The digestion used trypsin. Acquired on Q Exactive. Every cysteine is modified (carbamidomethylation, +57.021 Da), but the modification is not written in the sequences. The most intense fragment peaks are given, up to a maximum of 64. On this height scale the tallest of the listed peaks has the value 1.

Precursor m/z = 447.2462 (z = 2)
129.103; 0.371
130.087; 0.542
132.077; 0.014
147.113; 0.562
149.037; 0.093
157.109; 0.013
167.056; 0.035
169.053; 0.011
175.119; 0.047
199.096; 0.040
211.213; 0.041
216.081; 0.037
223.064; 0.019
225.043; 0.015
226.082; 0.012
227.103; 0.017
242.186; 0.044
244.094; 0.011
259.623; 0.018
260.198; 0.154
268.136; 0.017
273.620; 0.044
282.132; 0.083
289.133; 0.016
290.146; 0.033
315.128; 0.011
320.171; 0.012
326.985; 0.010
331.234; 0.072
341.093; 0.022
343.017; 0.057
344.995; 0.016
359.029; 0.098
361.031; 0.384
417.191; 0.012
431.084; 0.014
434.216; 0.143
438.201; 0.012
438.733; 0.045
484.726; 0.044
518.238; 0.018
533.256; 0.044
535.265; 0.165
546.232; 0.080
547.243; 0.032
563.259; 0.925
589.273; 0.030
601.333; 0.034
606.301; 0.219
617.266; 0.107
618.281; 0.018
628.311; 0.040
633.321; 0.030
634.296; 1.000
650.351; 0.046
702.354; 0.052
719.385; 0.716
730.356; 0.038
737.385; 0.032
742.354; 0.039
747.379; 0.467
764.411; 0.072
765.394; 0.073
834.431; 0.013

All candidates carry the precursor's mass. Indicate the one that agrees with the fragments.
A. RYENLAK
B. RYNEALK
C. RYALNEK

Candidate B. Matching the b and y ions to the spectrum gives 7 for A, 10 for B and 4 for C.

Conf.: high, 99%
Peak annotations: 129.103 (y_1-H2O); 130.087 (y_1-NH3); 147.113 (y_1); 226.082 (int. NE-H2O); 242.186 (y_2-H2O); 244.094 (int. NE); 260.198 (y_2); 273.620 (b_4-NH3++); 282.132 (b_4++); 315.128 (int. NEA); 320.171 (b_2); 331.234 (y_3); 417.191 (b_3-NH3); 434.216 (b_3); 438.733 (parent-NH3++); 535.265 (a_4); 546.232 (b_4-NH3); 563.259 (b_4); 606.301 (a_5); 617.266 (b_5-NH3); 634.296 (b_5); 719.385 (a_6); 730.356 (b_6-NH3); 737.385 (y_6); 747.379 (b_6)